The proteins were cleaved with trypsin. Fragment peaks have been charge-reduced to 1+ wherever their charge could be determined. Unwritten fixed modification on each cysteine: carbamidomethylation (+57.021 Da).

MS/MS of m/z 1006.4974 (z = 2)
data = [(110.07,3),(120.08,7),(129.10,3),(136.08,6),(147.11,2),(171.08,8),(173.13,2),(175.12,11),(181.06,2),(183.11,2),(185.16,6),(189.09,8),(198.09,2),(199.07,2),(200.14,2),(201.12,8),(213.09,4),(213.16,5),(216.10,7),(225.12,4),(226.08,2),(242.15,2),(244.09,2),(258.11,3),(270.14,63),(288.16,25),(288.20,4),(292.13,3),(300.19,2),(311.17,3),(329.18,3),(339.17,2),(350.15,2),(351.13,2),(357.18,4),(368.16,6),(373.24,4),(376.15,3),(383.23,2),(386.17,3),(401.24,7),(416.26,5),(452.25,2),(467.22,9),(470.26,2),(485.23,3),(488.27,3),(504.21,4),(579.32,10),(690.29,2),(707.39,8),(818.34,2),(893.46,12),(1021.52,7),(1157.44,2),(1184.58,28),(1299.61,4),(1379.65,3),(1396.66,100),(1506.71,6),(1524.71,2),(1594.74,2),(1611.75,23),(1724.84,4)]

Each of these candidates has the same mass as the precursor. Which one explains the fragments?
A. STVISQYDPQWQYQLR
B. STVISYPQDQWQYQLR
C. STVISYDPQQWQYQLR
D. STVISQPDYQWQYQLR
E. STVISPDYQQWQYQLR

STVISQPDYQWQYQLR (D). Ion matches (b and y): 15 for A, 14 for B, 14 for C, 17 for D and 14 for E.

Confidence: confident, 99%
Fragment matches: 1396.66: y10, 270.14: b3-H2O, 1184.58: y8, 288.16: b3, 1611.75: y12, 893.46: y6, 175.12: y1, 579.32: y4, 171.08: b2-H2O, 707.39: y5, 201.12: TV internal, 189.09: b2, 1021.52: y7, 401.24: b4, 216.10: SQ internal, 136.08: Imm-Y, 185.16: VI-CO internal, 1506.71: y11-H2O, 416.26: y3, 213.16: VI internal, 213.09: PD internal, 373.24: a4, 288.20: y2, 504.21: QPDY internal, 1299.61: y9, 1724.84: y13, 292.13: YQ internal, 311.17: ISQ-H2O internal, 488.27: b5, 1379.65: y10-NH3, 329.18: ISQ internal, 376.15: PDY internal, 1524.71: y11, 818.34: PDYQWQ internal, 470.26: b5-H2O, 183.11: TV-H2O internal, 173.13: TV-CO internal, 300.19: VIS internal, 242.15: QL internal, 198.09: SQ-H2O internal, 690.29: PDYQW internal, 383.23: b4-H2O